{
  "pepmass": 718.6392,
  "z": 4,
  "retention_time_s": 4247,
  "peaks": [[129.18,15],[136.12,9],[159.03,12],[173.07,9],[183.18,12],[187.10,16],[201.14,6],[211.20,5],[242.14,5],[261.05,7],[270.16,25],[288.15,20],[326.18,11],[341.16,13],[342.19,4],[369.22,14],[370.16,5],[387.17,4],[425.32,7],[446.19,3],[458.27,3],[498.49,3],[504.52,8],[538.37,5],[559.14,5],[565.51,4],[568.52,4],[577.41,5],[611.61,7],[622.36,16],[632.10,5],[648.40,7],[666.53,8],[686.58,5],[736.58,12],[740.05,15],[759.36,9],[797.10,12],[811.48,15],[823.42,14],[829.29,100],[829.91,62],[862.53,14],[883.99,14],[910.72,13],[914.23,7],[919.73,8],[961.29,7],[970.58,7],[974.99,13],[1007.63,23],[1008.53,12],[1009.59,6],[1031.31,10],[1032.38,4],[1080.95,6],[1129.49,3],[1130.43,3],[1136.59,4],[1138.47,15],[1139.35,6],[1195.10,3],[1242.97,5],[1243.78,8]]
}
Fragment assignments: 136.12 (immonium Y); 159.03 (a2); 173.07 (y3^2); 187.10 (b2); 270.16 (b3-H2O or y2-H2O); 288.15 (b3); 369.22 (b4-H2O); 370.16 (b4-H2O isotope); 387.17 (b4); 446.19 (y4); 504.52 (y9^2); 568.52 (y10^2); 577.41 (y5); 622.36 (b17^3); 648.40 (y6); 759.36 (y20^3); 797.10 (y21^3); 811.48 (y7 or b8); 829.29 (y22^3); 862.53 (y23^3 or b24^3); 910.72 (y16^2); 974.99 (y17^2); 1007.63 (y9); 1008.53 (y9 isotope); 1031.31 (y18^2 or b19^2); 1138.47 (y20^2)
ID: GETVPLDVLQIKGEKEQPVYAMTGLR, 0.99
Modifications: none | Explained intensity: 55% | Bonds covered: 13 of 25 | Protein match: Acylglycerol kinase, mitochondrial (Agk, Q9ESW4) | Protein positions: 185-210 | Taxon: Mus musculus | Neutral mass: 2870.528 Da | Order not shown by the fragments: G1-E2, D7-L9, I11-E16, P18-Y20, G24-R26

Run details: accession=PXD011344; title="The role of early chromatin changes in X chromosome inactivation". organism=Mus musculus. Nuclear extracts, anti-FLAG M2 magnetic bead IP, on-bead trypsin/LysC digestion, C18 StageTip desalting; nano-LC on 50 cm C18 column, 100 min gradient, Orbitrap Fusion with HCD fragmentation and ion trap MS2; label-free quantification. The protease here was trypsin. Mass spectrometer Orbitrap Fusion, fragmentation HCD. MS2 resolution: low (0.5 m/z tolerance).